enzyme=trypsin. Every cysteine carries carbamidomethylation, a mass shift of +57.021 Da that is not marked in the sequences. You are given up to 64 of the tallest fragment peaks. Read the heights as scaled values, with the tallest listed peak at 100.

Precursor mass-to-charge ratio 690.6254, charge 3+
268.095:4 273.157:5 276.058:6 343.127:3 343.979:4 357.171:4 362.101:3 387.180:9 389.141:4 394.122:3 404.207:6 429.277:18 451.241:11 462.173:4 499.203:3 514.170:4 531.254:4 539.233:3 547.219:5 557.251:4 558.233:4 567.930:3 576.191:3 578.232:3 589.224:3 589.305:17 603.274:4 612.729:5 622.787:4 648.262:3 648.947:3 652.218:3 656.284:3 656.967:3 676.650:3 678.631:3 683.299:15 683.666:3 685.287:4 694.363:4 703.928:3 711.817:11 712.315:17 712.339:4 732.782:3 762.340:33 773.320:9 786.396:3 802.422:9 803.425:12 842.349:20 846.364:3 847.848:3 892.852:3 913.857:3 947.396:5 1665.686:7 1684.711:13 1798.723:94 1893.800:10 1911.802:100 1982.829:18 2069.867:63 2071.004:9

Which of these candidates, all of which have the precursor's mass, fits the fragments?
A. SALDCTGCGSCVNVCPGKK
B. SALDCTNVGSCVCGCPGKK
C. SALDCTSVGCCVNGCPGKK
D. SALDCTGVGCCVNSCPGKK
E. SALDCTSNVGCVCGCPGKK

Best fit: A

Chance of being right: 0.99
Identified fragments: b(4) (387.180); y(4) (429.277); y(8)²⁺ (451.241); y(9)²⁺ (531.254); b(5) (547.219); y(5) (589.305); b(6) (648.262); y(12)²⁺ (683.299); y(13)²⁺ (711.817); y(13)²⁺ isotope (712.315); y(14)²⁺ (762.340); y(7) (802.422); y(15)²⁺ (842.349); y(17)-H2O²⁺ (947.396); y(15)-H2O (1665.686); y(16) (1798.723); y(17)-H2O (1893.800); y(17) (1911.802); y(18) (1982.829); precursor (2069.867)